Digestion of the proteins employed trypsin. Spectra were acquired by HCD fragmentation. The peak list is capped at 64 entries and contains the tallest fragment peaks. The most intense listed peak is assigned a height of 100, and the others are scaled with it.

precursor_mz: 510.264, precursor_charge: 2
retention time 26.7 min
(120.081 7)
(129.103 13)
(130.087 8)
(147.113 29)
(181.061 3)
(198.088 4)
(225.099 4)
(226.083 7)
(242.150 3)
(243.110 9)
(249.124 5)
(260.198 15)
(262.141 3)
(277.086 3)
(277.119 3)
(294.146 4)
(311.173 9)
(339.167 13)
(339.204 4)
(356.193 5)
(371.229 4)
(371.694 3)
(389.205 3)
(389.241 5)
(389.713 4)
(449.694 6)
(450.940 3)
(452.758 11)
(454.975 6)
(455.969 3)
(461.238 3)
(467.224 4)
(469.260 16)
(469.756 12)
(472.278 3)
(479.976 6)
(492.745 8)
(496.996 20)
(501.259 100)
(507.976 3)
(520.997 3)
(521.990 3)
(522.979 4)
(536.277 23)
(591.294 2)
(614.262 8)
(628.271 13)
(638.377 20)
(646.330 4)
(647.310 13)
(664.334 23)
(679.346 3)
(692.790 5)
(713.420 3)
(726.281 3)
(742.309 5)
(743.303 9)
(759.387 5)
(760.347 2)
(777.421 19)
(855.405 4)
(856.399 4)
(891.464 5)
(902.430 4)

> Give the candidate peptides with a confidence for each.
QNLQM(+15.99)EIK 99%

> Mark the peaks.
precursor-H2O²⁺ = 501.259; y1 = 147.113; y4 = 536.277; y5 = 664.334; y6 = 777.421; y2 = 260.198; y1-H2O = 129.103; b3-NH3 = 339.167; y5-NH3 = 647.310; b2 = 243.110; b6-NH3 = 743.303; y1-NH3 = 130.087; b5-NH3 = 614.262; b2-NH3 = 226.083; y7 = 891.464; b3 = 356.193; y3 = 389.241; y5-H2O = 646.330; b2-H2O = 225.099; b4-NH3 = 467.224; y3-H2O = 371.229; b7-H2O = 855.405; y6-CH4SO = 713.420; y4-CH4SO = 472.278; internal-M(+15.99)E = 277.086; internal-LQ = 242.150